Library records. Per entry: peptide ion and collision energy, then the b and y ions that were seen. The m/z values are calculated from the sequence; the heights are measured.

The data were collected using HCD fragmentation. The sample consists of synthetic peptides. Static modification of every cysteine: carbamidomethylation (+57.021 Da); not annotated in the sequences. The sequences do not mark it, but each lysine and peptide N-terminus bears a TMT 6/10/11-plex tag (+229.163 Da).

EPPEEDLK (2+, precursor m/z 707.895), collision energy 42
359.213/100.0% (b1)
376.276/49.0% (y1)
456.266/14.0% (b2)
480.266/18.0% (y6²⁺)
489.360/66.0% (y2)
528.792/24.0% (y7²⁺)
604.387/16.0% (y3)
682.361/3.0% (b4)
733.429/16.0% (y4)
811.404/2.0% (b5)
862.472/11.0% (y5)
926.430/7.0% (b6)
959.525/19.0% (y6)
1056.578/27.0% (y7)

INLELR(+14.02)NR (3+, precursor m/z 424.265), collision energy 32
175.119/11.0% (y1)
286.685/100.0% (y4²⁺)
289.162/8.0% (y2)
343.254/11.0% (b1)
407.748/2.0% (y6²⁺)
457.297/35.0% (b2)
464.770/8.0% (y7²⁺)
491.816/3.0% (b6²⁺)
548.837/10.0% (b7²⁺)
570.381/22.0% (b3)
699.424/34.0% (b4)
812.508/2.0% (b5)

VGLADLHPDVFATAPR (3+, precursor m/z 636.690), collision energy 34
175.119/3.0% (y1)
272.172/5.0% (y2)
329.239/7.0% (b1)
343.209/5.0% (y3)
386.260/3.0% (b2)
444.257/7.0% (y4)
468.279/17.0% (b7²⁺)
487.259/9.0% (y9²⁺)
499.344/8.0% (b3)
515.294/12.0% (y5)
555.788/5.0% (y10²⁺)
570.381/6.0% (b4)
574.319/9.0% (b9²⁺)
612.330/4.0% (y11²⁺)
623.853/3.0% (b10²⁺)
662.362/18.0% (y6)
685.408/100.0% (b5)
697.388/2.0% (b11²⁺)
761.430/19.0% (y7)
798.492/54.0% (b6)
876.457/10.0% (y8)
935.551/7.0% (b7)
973.510/70.0% (y9)